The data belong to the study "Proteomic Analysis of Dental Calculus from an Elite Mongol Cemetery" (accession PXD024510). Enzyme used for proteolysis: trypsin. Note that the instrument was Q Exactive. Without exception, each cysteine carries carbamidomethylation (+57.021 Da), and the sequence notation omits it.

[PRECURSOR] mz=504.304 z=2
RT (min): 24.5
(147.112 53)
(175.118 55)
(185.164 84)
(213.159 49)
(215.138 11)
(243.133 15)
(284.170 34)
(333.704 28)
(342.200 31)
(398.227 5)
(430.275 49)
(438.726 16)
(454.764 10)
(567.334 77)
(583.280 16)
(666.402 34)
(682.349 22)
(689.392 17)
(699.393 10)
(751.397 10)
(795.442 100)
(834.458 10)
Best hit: VIEVHAIAR (confident, 99%)
Mods: none | Elemental formula: C45H78N14O12 | Bonds covered: 6 of 8 | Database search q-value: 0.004 | Neutral mass: 1006.593 Da | Stretches of unproven order: A6-A8
Assignments:
175.118,y(1)+
185.164,a(2)+
213.159,b(2)+
215.138,internal-IE-CO
243.133,internal-IE
284.170,y(5)++
333.704,y(6)++
342.200,b(3)+
398.227,y(7)++
430.275,y(4)+
454.764,y(8)++
567.334,y(5)+
666.402,y(6)+
795.442,y(7)+